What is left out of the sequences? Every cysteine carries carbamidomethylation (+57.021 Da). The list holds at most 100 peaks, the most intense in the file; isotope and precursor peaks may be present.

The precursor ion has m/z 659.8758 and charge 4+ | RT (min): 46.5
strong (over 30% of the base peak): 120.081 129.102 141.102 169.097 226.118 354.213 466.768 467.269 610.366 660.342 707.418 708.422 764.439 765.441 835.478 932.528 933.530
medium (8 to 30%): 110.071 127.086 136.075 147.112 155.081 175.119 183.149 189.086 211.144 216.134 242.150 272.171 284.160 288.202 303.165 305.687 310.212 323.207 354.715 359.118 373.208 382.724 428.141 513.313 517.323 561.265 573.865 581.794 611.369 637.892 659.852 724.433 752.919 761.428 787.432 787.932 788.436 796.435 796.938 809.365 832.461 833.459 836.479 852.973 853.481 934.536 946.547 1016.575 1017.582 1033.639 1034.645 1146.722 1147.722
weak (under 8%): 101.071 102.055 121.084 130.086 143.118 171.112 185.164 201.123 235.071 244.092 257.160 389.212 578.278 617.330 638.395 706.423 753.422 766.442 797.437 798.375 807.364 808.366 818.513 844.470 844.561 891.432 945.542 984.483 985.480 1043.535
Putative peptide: SKSPPKVPIVIQDDSLPAGPPPQIR - high, 99%
Elemental formula: C119H198N32O35 | Calculated monoisotopic mass: 2635.4697 Da | Mass error: +1.7 ppm | Protein match: SUZ RNA-binding domain-containing (SZRD1, Q7Z422) | Location: 37-61 | Precursor neutral mass: 2635.474 Da | Stretches of unproven order: S1-K2, P4-V7, P8-V10, P22-Q23
Peak annotations: 175.119 (y1 +R) | 288.202 (y2 +I) | 513.313 (y4 +PQ) | 257.160 (y4++) | 610.366 (y5 +P) | 305.687 (y5++) | 707.418 (y6 +P) | 354.213 (y6++) | 764.439 (y7 +G) | 382.724 (y7++) | 835.478 (y8 +A) | 932.528 (y9 +P) | 466.768 (y9++) | 216.134 (b2 +SK) | 303.165 (b3 +S) | 724.433 (b7) | 242.150 (b7+++) | 1033.639 (b10 +PIV) | 517.323 (b10++) | 1146.722 (b11 +I) | 573.865 (b11++) | 637.892 (b12++ +Q) | 752.919 (b14++ +DD) | 796.435 (b15++ +S) | 852.973 (b16++ +L) | 706.423 (b7-H2O) | 787.432 (b15-H2O++) | 844.470 (b16-NH3++) | 127.086 (int(GP-CO)) | 141.102 (int(PA-CO)) | 155.081 (int(GP)) | 169.097 (int(PA)) | 183.149 (int(PI-CO)) | 201.123 (int(SL)) | 211.144 (int(PI)) | 226.118 (int(PQ)) | 244.092 (int(QD)) | 310.212 (int(VPI)) | 323.207 (int(PPK)) | 359.118 (int(QDD)) | 101.071 (imm. Q) | 354.715 (y6++ M+1) | 467.269 (y9++ M+1) | 611.369 (y5 M+1) | 638.395 (b12++ M+1) | 708.422 (y6 M+1) | 753.422 (b14++ M+1) | 765.441 (y7 M+1) | 766.442 (y7 M+2) | 787.932 (b15-H2O++ M+1) | 788.436 (b15-H2O++ M+2) | 796.938 (b15++ M+1) | 797.437 (b15++ M+2) | 836.479 (y8 M+1) | 853.481 (b16++ M+1) | 933.530 (y9 M+1) | 934.536 (y9 M+2) | 1034.645 (b10 M+1) | 1147.722 (b11 M+1)

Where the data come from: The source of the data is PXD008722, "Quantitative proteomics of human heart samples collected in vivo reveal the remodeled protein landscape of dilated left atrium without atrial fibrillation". The sample comes from Homo sapiens. Sample conditions: material: right atrium biopsy; clinical group: mitral valve regurgitation; fraction: 12. The protein sample was treated with trypsin for digestion. These are HCD spectra acquired on Q Exactive.